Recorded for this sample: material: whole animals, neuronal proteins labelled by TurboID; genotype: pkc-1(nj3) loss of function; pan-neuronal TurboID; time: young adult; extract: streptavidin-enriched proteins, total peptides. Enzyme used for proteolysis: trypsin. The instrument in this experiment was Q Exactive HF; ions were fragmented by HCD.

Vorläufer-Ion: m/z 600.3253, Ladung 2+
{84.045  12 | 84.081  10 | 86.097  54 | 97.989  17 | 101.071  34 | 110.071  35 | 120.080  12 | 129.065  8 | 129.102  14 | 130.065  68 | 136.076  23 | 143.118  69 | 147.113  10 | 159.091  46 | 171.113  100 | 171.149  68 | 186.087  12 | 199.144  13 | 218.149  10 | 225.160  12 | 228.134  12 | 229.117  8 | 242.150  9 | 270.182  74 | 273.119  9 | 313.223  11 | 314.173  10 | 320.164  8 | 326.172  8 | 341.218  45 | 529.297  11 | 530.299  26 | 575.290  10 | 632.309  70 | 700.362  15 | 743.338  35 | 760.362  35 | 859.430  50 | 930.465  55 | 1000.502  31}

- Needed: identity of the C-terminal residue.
  The residue is lysine (K).

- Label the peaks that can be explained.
  147.11 -> y1 +K | 218.15 -> y2 +A | 575.29 -> y5 +PEM | 632.31 -> y6 +G | 760.36 -> y7 +Q | 859.43 -> y8 +V | 930.47 -> y9 +A | 171.11 -> b2 +GL | 270.18 -> b3 +V | 341.22 -> b4 +A | 129.10 -> y1-H2O | 743.34 -> y7-NH3 | 143.12 -> a2 | 313.22 -> a4 | 186.09 -> int(QG) | 228.13 -> int(VQ) | 84.05 -> imm E-H2O | 84.08 -> imm K-NH3 | 86.10 -> imm L/I | 101.07 -> imm Q

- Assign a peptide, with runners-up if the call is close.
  {"GLVAVQGPEMAK": "high"}

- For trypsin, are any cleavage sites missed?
  None were missed.